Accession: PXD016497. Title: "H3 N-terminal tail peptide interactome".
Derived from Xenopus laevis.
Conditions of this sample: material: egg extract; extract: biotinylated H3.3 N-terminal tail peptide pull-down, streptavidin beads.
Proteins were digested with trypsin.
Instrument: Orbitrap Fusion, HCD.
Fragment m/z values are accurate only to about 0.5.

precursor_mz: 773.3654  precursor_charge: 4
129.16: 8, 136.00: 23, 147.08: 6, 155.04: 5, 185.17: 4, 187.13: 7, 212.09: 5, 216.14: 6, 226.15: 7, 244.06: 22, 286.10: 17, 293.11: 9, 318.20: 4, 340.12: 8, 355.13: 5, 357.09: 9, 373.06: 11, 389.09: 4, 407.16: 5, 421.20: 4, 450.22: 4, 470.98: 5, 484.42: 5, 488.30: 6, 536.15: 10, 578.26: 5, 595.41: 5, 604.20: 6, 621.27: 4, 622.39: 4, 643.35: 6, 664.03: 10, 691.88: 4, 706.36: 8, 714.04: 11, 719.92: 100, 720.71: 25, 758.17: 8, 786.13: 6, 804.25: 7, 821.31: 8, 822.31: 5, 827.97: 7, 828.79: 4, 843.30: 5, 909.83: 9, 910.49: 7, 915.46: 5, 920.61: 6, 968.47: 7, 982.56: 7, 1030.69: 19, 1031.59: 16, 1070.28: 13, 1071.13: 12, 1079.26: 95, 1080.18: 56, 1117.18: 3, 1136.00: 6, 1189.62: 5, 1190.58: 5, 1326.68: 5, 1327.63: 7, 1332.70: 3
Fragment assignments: {"y1 +K": 147.08, "y3 +GN": 318.20, "y5 +GL": 488.30, "y7 +SM": 706.36, "y8 +H": 843.30, "y11 +FQA": 1189.62, "y11++": 595.41, "y12 +H": 1326.68, "y12++": 664.03, "y15++ +TNL": 827.97, "y16++ +Y": 909.83, "y19++ +GGQ": 1030.69, "y20++ +P": 1079.26, "y20+++": 719.92, "b2 +AD": 187.13, "b3 +V": 286.10, "b5 +YE": 578.26, "b7 +NE": 821.31, "y1-H2O": 129.16, "y2-NH3": 244.06, "b7-NH3": 804.25, "y20-H2O+++ or y20-NH3+++": 714.04, "y20-H2O++ or b10-H2O": 1070.28, "imm(Y)": 136.00, "b7 13C": 822.31}
Proposed sequence: ADVYENEIPGGQYTNLHFQAHSMGLGNK
Reliability: 0.99
Monoisotopic mass: 3089.4301 Da
Precursor mass error: +0.8 ppm
Bond coverage: 15 of 27
Cleavage: one end was not made by the enzyme
Residues the ladder does not order: A1-D2, Y4-E5, N6-E7, G10-Q12, T14-L16, F18-A20, S22-M23, G24-L25, G26-N27